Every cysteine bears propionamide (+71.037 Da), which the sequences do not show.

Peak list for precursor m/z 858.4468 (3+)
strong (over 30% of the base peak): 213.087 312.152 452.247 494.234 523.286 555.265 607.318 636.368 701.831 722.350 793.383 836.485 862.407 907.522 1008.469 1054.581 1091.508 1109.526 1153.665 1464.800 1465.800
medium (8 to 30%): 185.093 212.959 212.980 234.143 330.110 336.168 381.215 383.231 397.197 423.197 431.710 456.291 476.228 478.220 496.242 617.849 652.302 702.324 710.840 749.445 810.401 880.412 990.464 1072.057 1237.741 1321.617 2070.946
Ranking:
1) [+27.9949]-GIHSAIDASQTPDVVFASILAAFSK (strong)
PTMs: formylation on the N-terminus; Monoisotopic mass: 2572.3173 Da; Backbone bonds with an ion: 20 of 24; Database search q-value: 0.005; Taxon: Bos taurus; Measured neutral mass: 2572.319 Da; Order not shown by the fragments: G1-H3, P12-D13, S24-K25
Matched peaks: 185.093 int PD-CO, 213.087 int PD, 234.143 y2, 312.152 int PDV, 336.168 b3, 381.215 y3, 397.197 b8(2+), 423.197 b4, 431.710 b9-H2O(2+), 452.247 y4, 476.228 b5-H2O, 494.234 b5, 523.286 y5, 555.265 b11(2+), 607.318 b6, 636.368 y6, 652.302 b13-H2O(2+), 701.831 b14-H2O(2+), 702.324 b14-NH3(2+), 710.840 b14(2+), 722.350 b7, 749.445 y7, 793.383 b8, 836.485 y8, 862.407 b9-H2O, 880.412 b9, 907.522 y9, 990.464 b10-H2O, 1008.469 b10, 1054.581 y10, 1091.508 b11-H2O, 1109.526 b11, 1153.665 y11, 1321.617 b13, 1464.800 y14, 1465.800 y14 M+1

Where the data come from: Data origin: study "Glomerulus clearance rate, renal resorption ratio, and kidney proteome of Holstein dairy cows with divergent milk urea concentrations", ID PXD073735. Organism: Bos taurus. Sample conditions: strain: German Holstein; material: kidney cortex and medulla; medium: total mixed ration, 15% crude protein. The peptides result from digestion with trypsin. MS/MS acquired on Q Exactive HF.